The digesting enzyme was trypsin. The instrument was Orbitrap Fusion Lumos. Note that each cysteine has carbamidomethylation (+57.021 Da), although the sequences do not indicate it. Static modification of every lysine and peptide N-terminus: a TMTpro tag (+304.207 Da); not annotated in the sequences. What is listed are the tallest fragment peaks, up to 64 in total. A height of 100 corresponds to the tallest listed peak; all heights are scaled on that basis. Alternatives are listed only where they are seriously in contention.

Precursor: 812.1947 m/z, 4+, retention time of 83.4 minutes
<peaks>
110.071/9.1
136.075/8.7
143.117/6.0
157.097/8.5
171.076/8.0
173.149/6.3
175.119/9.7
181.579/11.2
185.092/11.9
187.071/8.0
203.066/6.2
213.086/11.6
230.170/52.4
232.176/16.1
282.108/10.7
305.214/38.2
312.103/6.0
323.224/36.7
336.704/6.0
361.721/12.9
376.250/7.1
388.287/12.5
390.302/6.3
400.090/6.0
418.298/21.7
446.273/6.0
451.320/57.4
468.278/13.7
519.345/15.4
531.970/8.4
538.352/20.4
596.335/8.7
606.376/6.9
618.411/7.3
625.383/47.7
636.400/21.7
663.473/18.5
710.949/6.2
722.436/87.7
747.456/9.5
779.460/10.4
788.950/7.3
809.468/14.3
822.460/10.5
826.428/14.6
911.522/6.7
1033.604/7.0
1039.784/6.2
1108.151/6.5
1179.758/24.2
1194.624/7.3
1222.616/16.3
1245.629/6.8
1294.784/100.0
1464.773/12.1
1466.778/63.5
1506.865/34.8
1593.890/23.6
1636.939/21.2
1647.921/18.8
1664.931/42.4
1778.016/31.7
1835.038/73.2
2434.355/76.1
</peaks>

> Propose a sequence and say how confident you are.
ITVEKDPDSALGISDGETSPSSK 99%

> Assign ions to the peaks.
157.097 [SP-CO internal] | 185.092 [SP internal] | 187.071 [GE internal] | 203.066 [DS internal] | 213.086 [DP internal] | 305.214 [cleaved tag] | 361.721 [y4++] | 390.302 [a1] | 418.298 [b1] | 451.320 [y1] | 519.345 [b2] | 538.352 [y2] | 618.411 [b3] | 625.383 [y3] | 722.436 [y4] | 747.456 [b4] | 809.468 [y5] | 1179.758 [b5] | 1294.784 [b6] | 1506.865 [b8] | 1593.890 [b9] | 1636.939 [a10] | 1664.931 [b10] | 1778.016 [b11] | 1835.038 [b12]

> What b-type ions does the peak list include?
b1, b2, b3, b4, b5, b6, b8, b9, b10, b11 and b12.

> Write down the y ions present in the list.
y1, y2, y3, y4 and y5.

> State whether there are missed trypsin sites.
1, namely after K5.

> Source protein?
Cordon-bleu protein-like 1 (Cobll1, Q3UMF0), residues 533 to 555.